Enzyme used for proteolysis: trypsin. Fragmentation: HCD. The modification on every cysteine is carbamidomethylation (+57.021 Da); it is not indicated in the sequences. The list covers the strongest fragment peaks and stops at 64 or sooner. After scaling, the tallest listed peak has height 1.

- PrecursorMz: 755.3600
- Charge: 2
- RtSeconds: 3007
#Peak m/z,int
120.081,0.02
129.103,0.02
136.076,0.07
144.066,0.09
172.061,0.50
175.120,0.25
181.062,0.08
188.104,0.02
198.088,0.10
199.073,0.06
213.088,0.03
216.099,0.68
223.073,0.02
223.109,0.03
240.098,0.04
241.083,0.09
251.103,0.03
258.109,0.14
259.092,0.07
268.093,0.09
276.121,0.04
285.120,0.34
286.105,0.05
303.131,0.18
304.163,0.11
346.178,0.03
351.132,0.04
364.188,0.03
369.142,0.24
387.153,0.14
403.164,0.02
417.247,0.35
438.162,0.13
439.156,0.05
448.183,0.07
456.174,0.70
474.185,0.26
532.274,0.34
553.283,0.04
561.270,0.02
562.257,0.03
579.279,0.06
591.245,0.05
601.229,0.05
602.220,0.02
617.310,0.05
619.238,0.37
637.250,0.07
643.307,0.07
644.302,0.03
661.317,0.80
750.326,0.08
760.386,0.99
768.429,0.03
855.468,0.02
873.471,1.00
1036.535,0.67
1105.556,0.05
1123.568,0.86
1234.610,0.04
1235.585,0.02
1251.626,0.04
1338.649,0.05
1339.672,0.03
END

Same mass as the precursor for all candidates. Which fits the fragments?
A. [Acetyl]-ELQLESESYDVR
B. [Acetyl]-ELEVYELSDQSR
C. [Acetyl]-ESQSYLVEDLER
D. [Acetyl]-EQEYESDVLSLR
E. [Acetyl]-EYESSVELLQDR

It is C, [Acetyl]-ESQSYLVEDLER.

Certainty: near certain
Annotated peaks: 136.076 = imm Y, 144.066 = a1, 172.061 = b1, 175.120 = y1, 188.104 = SQ-28 internal, 198.088 = SQ-18 internal, 216.099 = SQ internal, 223.109 = SY-28 internal, 241.083 = b2-18, 251.103 = SY internal, 259.092 = b2, 285.120 = SQS-18 internal, 303.131 = SQS internal, 304.163 = y2, 346.178 = SYL-18 internal, 364.188 = SYL internal, 369.142 = b3-18, 387.153 = b3, 417.247 = y3, 456.174 = b4-18, 474.185 = b4, 532.274 = y4, 553.283 = y9-18^2+, 617.310 = y10-18^2+, 619.238 = b5-18, 637.250 = b5, 643.307 = y5-18, 661.317 = y5, 750.326 = b6, 760.386 = y6, 855.468 = y7-18, 873.471 = y7, 1036.535 = y8, 1105.556 = y9-18, 1123.568 = y9, 1234.610 = y10-17, 1251.626 = y10, 1338.649 = y11